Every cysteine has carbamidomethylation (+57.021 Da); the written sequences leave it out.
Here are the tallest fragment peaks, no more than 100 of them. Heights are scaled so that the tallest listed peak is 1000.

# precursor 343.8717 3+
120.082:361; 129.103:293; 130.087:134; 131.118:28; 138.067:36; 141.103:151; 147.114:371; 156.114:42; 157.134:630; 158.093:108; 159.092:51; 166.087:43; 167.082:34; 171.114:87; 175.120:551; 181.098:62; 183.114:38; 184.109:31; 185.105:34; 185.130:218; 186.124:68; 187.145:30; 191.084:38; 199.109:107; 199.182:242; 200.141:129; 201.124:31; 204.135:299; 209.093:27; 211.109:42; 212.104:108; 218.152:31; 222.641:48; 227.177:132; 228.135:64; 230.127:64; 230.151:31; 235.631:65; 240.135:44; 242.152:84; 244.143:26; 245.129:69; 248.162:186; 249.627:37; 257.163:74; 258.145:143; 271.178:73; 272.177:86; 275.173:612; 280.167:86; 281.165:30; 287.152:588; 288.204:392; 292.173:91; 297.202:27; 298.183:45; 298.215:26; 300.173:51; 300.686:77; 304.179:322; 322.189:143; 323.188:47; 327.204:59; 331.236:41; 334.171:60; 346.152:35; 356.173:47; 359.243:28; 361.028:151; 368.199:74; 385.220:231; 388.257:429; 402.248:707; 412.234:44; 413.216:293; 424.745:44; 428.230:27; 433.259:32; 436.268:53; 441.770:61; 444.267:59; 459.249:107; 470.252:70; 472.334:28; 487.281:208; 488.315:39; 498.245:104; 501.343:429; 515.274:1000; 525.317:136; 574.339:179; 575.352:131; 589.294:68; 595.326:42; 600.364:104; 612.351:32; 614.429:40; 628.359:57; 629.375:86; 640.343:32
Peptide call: FRPNINIR
Conf.: 0.99
Other candidates: none found
PTMs: none
Share of listed intensity explained: 38%
Cleavages seen: 7 of 7
Observed mass: 1028.593 Da
Fragment assignments: 515.27 = b4, 402.25 = y3, 287.15 = b2-NH3, 175.12 = y1, 288.20 = y2, 120.08 = imm(F), 304.18 = b2, 385.22 = y3-NH3, 487.28 = a4, 258.15 = b4++, 158.09 = y1-NH3, 498.25 = b4-NH3, 600.36 = a5, 629.38 = y5, 271.18 = y2-NH3, 441.77 = y7++, 628.36 = b5, 249.63 = b4-NH3++, 612.35 = y5-NH3, 433.26 = y7-NH3++

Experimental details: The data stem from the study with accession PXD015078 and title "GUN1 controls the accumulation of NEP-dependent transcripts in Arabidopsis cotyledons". The sample comes from Arabidopsis thaliana. Sample conditions: strain: Col-0; genotype: wild type; material: seedlings (cotyledons); treatment: lincomycin; time: 6 days after sowing; extract: soluble protein fraction. enzyme=trypsin. Data acquired on Q Exactive.